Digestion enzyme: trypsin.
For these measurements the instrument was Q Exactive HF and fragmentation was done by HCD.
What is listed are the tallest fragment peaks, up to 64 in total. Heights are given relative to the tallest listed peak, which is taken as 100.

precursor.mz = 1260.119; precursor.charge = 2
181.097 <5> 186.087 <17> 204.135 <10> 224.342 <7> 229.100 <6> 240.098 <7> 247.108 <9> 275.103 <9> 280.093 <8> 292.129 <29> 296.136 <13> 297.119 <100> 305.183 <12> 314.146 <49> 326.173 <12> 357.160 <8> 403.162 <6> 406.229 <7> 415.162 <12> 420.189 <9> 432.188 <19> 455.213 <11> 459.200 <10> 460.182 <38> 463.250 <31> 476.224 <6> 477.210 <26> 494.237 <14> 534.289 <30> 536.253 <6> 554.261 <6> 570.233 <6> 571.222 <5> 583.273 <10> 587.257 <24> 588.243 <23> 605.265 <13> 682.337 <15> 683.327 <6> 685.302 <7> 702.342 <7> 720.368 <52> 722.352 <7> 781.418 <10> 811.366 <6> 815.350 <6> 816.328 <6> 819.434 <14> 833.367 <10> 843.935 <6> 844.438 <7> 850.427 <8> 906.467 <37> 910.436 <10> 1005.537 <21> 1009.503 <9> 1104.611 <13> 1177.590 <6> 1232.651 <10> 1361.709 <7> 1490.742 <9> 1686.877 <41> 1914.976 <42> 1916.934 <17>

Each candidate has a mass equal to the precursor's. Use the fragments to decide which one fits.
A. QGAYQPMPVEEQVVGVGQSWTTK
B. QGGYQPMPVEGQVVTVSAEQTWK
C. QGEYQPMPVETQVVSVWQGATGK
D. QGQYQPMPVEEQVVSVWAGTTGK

D
Matched b and y ions: 3 for A, 1 for B, 3 for C and 21 for D.

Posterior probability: 0.99
Annotation:
| m/z | ion |
|---|---|
| 204.135 | y2 +GK |
| 305.183 | y3 +T |
| 406.229 | y4 +T |
| 463.250 | y5 +G |
| 534.289 | y6 +A |
| 720.368 | y7 +W |
| 819.434 | y8 +V |
| 906.467 | y9 +S |
| 1005.537 | y10 +V |
| 1104.611 | y11 +V |
| 1232.651 | y12 +Q |
| 1361.709 | y13 +E |
| 1490.742 | y14 +E |
| 1686.877 | y16 +PV |
| 843.935 | y16++ |
| 1914.976 | y18 +PM |
| 186.087 | b2 +QG |
| 314.146 | b3 +Q |
| 477.210 | b4 +Y |
| 605.265 | b5 +Q |
| 833.367 | b7 +PM |
| 296.136 | b3-H2O |
| 297.119 | b3-NH3 |
| 459.200 | b4-H2O |
| 460.182 | b4-NH3 |
| 587.257 | b5-H2O |
| 588.243 | b5-NH3 |
| 685.302 | b6-NH3 |
| 815.350 | b7-H2O |
| 816.328 | b7-NH3 |
| 229.100 | PM internal |
| 292.129 | QY internal |
| 326.173 | PVE internal |
| 357.160 | QPM internal |
| 420.189 | QYQ internal |
| 455.213 | PVEE internal |
| 554.261 | PMPVE internal |
| 583.273 | PVEEQ internal |
| 682.337 | PVEEQV internal |
| 844.438 | y16++ M+1 |